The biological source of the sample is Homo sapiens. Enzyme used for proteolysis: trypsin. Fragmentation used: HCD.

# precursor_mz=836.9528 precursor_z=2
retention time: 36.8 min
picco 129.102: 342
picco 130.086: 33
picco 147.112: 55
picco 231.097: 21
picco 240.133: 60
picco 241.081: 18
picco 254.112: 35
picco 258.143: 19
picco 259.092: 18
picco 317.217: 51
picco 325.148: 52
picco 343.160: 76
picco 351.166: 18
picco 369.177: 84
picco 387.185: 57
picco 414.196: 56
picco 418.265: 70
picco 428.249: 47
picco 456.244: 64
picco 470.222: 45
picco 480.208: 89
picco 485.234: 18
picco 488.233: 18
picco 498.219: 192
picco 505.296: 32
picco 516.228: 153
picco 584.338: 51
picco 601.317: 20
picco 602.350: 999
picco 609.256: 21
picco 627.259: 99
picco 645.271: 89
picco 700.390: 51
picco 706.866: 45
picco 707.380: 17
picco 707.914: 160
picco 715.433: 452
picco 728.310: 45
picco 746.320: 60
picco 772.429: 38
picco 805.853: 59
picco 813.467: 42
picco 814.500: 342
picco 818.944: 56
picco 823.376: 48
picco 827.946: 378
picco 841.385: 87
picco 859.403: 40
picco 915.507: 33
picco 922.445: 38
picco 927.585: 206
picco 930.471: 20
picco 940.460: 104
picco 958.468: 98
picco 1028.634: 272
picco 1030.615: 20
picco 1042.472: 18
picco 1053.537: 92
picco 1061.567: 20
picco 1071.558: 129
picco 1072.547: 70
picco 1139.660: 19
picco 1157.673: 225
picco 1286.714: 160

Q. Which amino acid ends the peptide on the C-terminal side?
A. Lysine, written K.

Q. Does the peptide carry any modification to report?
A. No reportable modification.

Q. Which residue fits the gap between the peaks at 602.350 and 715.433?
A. The step is 113.083; leucine or isoleucine (L/I) has residue mass 113.084 and matches it.

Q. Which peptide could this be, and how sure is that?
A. EEKEETLVIPSTGIK, probability 0.99

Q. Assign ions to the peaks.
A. 129.10 (y(1)-H2O), 130.09 (y(1)-NH3), 147.11 (y(1)), 231.10 (a(2)), 240.13 (int. EK-H2O), 241.08 (b(2)-H2O), 258.14 (int. EK), 259.09 (b(2)), 317.22 (y(3)), 343.16 (int. PSTG), 369.18 (b(3)-H2O), 387.19 (b(3)), 418.27 (y(4)), 456.24 (int. PSTGI), 488.23 (a(4)), 498.22 (b(4)-H2O), 505.30 (y(5)), 516.23 (b(4)), 584.34 (y(6)-H2O), 602.35 (y(6)), 627.26 (b(5)-H2O), 645.27 (b(5)), 707.91 (y(13)(2+)), 715.43 (y(7)), 728.31 (b(6)-H2O), 746.32 (b(6)), 772.43 (y(14)(2+)), 814.50 (y(8)), 827.95 (parent-H2O(2+)), 841.39 (b(7)-H2O), 859.40 (b(7)), 927.59 (y(9)), 930.47 (a(8)), 940.46 (b(8)-H2O), 958.47 (b(8)), 1028.63 (y(10)), 1053.54 (b(9)-H2O), 1071.56 (b(9)), 1139.66 (y(11)-H2O), 1157.67 (y(11)), 1286.71 (y(12))

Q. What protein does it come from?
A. Protein LTV1 homolog (LTV1, Q96GA3), residues 94 to 108.

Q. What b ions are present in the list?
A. b2, b3, b4, b5, b6, b7, b8 and b9.